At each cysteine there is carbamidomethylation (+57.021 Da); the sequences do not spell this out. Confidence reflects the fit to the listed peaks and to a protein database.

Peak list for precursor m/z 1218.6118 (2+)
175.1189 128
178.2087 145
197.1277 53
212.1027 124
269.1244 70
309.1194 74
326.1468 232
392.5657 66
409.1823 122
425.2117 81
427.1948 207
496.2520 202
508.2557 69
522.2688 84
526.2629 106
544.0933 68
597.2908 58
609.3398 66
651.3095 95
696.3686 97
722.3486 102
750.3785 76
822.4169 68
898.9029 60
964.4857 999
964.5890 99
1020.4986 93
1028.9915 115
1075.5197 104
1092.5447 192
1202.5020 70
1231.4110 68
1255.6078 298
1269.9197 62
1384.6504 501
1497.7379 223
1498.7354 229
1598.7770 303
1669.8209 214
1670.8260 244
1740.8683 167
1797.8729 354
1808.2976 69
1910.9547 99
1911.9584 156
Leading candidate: VPNNTLGAATIEYQPGNSIGTYR [0.99]
PTMs: none | Mass error: +0.4 ppm | Share of listed intensity explained: 79% | Cleavages seen: 16 of 22 | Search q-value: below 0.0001 | Organism: Flavobacterium johnsoniae | Residues whose order the peaks leave open: V1-P2, P15-N17, G20-Y22
Labelled peaks: 175.12 is y1, 197.13 is b2, 212.10 is internal PN, 269.12 is internal PGN, 326.15 is internal PNN, 425.21 is b4, 427.19 is internal PNNT, 496.25 is y4, 508.26 is b5-H2O, 526.26 is b5, 609.34 is y5, 696.37 is b7, 750.38 is b8-NH3, 964.49 is y9, 1075.52 is y10-NH3, 1092.54 is y10, 1255.61 is y11, 1384.65 is y12, 1497.74 is y13, 1498.74 is y13 13C, 1598.78 is y14, 1669.82 is y15, 1670.83 is y15 13C, 1740.87 is b17, 1797.87 is y17, 1910.95 is y18, 1911.96 is y18 13C

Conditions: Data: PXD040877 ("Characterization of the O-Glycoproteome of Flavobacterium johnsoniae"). Derived from Flavobacterium johnsoniae UW101. The sample: strain: UW101; extract: SDS-PAGE gel bands, trypsin digest. For digestion, trypsin was used. What were the spectra measured on? Orbitrap Fusion Lumos.